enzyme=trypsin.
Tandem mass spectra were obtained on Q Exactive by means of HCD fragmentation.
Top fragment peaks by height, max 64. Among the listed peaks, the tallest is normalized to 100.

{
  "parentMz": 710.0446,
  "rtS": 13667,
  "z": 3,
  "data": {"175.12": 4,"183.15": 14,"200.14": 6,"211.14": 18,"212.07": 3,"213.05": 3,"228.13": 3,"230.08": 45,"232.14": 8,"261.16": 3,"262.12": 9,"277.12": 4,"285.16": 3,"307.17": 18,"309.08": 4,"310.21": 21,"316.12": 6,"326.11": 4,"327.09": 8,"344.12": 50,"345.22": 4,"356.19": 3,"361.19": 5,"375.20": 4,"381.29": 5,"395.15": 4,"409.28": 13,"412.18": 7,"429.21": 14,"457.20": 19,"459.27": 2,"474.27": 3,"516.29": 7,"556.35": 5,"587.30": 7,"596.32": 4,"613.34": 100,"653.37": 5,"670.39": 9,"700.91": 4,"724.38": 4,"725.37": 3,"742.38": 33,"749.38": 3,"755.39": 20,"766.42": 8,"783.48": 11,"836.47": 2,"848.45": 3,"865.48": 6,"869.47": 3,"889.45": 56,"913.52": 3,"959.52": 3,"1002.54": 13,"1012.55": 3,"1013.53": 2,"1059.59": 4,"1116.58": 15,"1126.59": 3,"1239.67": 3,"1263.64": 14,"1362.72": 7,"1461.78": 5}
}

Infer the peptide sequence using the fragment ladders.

Precursor m/z 710.0446 at 3+ works out to 2127.112 Da neutral mass.

y series, C-terminal residue first, counted from water plus a proton (19.018):
y1 175.12: +156.10 = R
y2 232.14: +57.02 = G
y3 345.22: +113.08 = L/I
y4 459.27: +114.05 = N
y5 516.29: +57.02 = G
y6 613.34: +97.05 = P
y7 742.38: +129.04 = E
y8 889.45: +147.07 = F
y9 1002.54: +113.09 = L/I
y10 1116.58: +114.04 = N
y11 1263.64: +147.06 = F
y12 1362.72: +99.08 = V
y13 1461.78: +99.06 = V
Remaining mass between the last y ion and MH+: 666.34 = a gap, not read here

Reading from the N-terminal end, the b series starts at a proton (1.007):
b2 230.08: +229.07 = maybe D + N; order not shown
b3 344.12: +114.04 = N
b4 457.20: +113.08 = L/I
b? 766.42: +309.22 = a gap, not read here
b? 865.48: +99.06 = V
b? 1012.55: +147.07 = F
b? 1126.59: +114.04 = N
b? 1239.67: +113.08 = L/I

Given the precursor mass, the b ion at 457.20 and the y ion at 1461.78 break bonds that are 210.15 apart: maybe L/I + P; order not shown

Combined: {229.07}NL{210.15}VVFNLFEPGNLGR. These steps give only the mass of each gap. Leu and Ile weigh the same, so both are written L.

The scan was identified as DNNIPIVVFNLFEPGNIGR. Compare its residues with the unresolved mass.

DN accounts for the 229.07 gap (calc. 229.070).
PI accounts for the 210.15 gap (calc. 210.137).
Peptide mass: 2127.111 Da (calculated).

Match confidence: high, 99%
Peak annotations:
y1	175.12
internal IP-CO	183.15
internal NI-CO	200.14
internal IP	211.14
b2-H2O	212.07
b2-NH3	213.05
internal NI	228.13
b2	230.08
y2	232.14
internal LF	261.16
internal FN	262.12
internal FE	277.12
internal GNI	285.16
y6++	307.17
internal PIV	310.21
a3	316.12
b3-H2O	326.11
b3-NH3	327.09
b3	344.12
y3	345.22
internal VFN	361.19
internal FNL	375.20
internal PIVV	409.28
a4	429.21
b4	457.20
y4	459.27
internal VFNL	474.27
y5	516.29
y6-NH3	596.32
y6	613.34
internal PIVVFN	670.39
y7-H2O	724.38
y7	742.38
b7-NH3	749.38
b7	766.42
y15++	836.47
b8-NH3	848.45
b8	865.48
y8	889.45
y9	1002.54
b9	1012.55
y10	1116.58
b10	1126.59
b11	1239.67
y11	1263.64
y12	1362.72
y13	1461.78